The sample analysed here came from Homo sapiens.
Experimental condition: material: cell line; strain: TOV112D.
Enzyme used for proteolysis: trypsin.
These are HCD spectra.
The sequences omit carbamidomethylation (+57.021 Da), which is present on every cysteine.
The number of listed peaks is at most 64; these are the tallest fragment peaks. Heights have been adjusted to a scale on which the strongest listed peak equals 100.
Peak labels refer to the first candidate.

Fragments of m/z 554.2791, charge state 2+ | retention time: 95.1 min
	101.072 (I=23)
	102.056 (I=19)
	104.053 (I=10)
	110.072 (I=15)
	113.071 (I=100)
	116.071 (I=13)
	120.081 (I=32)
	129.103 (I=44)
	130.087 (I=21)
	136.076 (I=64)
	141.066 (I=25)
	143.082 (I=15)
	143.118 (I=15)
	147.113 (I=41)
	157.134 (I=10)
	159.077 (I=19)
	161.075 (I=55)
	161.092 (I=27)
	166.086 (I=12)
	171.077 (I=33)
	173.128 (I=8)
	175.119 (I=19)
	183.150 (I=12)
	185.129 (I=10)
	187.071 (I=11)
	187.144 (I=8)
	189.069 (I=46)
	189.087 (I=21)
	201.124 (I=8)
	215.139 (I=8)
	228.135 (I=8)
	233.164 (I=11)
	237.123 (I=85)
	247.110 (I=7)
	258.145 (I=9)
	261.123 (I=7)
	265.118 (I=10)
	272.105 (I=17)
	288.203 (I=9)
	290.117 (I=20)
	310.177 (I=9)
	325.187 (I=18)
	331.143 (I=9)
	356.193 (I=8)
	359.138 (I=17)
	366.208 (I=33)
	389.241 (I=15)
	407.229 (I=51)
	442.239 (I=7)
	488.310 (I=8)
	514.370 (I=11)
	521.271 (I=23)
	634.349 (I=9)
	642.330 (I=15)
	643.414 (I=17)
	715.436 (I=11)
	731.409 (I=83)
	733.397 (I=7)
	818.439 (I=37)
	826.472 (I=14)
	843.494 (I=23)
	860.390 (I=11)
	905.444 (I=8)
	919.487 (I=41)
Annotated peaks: immonium M (104.053), y1-H2O (129.103), y1-NH3 (130.087), immonium Y (136.076), y1 (147.113), a2 (161.075), int. TS-CO (161.092), int. TS-H2O (171.077), b2 (189.069), int. TS (189.087), int. IN (228.135), int. PY (261.123), b3-H2O (272.105), b3 (290.117), y2 (310.177), int. PIN (325.187), b4-H2O (359.138), y6^2 (366.208), y3 (407.229), y4 (521.271), y6 (731.409), y7 (818.439), y8 (919.487)
Proposed sequence: GMTSPINPYK - almost certain, 99%
Molecular formula: C49H78N12O15S
Theoretical neutral mass: 1106.5430 Da
Precursor mass error: +0.6 ppm
Share of listed intensity explained: 51%
Species: Homo sapiens
Residues the ladder does not order: G1-M2, P5-I6